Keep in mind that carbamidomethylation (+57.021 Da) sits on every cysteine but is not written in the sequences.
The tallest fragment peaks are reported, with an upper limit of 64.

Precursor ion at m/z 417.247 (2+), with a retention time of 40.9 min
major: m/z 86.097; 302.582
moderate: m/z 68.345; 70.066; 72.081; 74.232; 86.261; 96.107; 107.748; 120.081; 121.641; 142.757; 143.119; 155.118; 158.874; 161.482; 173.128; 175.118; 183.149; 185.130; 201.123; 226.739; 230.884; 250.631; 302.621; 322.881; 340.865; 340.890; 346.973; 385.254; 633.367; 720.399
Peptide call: LSTFPLR, good
Intensity explained: 46%
Bond coverage: 4 of 6
From protein: Diphosphomevalonate decarboxylase (ASPBRDRAFT_126926, A0A1L9UI63)
Position in protein: 107-113
Order not shown by the fragments: T3-F4, P5-L6
Peak labels:
mz,ion
70.066,P immonium
86.097,L/I immonium
120.081,F immonium
173.128,a2
175.118,y1
201.123,b2
385.254,y3
633.367,y5
720.399,y6

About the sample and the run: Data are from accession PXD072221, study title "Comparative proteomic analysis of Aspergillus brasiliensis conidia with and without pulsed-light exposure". The sample was obtained from Aspergillus brasiliensis CBS 101740. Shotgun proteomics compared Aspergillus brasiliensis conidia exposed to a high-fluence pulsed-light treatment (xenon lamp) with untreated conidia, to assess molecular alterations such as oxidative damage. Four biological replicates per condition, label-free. Conditions of this sample: strain: CBS 101740; material: conidia; treatment: untreated control; dose: 0 J/cm2. The digestion used trypsin. Mass spectrometer: Q Exactive HF.